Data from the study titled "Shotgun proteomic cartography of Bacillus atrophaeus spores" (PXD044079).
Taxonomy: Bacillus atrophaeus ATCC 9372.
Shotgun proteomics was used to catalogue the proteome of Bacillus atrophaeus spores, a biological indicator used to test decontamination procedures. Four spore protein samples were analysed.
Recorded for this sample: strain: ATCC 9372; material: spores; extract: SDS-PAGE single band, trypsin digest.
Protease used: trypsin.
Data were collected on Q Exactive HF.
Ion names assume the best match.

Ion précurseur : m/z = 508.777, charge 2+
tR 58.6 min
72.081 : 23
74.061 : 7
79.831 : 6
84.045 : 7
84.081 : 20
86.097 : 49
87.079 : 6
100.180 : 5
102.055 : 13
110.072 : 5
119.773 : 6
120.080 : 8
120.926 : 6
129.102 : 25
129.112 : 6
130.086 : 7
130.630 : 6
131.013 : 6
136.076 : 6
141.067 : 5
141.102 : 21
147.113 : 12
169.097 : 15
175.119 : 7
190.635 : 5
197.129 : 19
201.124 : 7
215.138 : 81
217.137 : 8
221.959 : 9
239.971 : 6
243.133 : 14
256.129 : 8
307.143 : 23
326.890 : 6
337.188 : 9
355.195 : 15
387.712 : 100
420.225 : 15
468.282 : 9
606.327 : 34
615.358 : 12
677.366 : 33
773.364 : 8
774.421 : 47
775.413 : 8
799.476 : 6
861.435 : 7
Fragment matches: 147.113 y1+ +K; 307.143 y2+ +C(cam); 420.225 y3+ +I; 606.327 y5+ +SV; 677.366 y6+ +A; 774.421 y7+ +P; 387.712 y7++; 243.133 b2+ +EI; 129.102 y1-H2O+; 130.086 y1-NH3+; 102.055 a1+; 215.138 a2+; 141.102 internal PA-CO; 169.097 internal PA; 256.129 internal PAS; 355.195 internal PASV; 468.282 internal PASVI; 72.081 Imm-V; 84.045 Imm-E-H2O; 84.081 Imm-K-NH3; 86.097 Imm-L/I
Sequence: EIPASVIC(cam)K (99%)
PTMs: carbamidomethylation on C8
Theoretical neutral mass: 1015.5372 Da
Share of listed intensity explained: 75%
Bond coverage: 6 of 8
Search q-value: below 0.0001
Protein: 2-oxoglutarate dehydrogenase E1 component (sucA, A0ABM5LXN8)
Protein positions: 122-130
Taxon: Bacillus atrophaeus
Observed mass: 1015.539 Da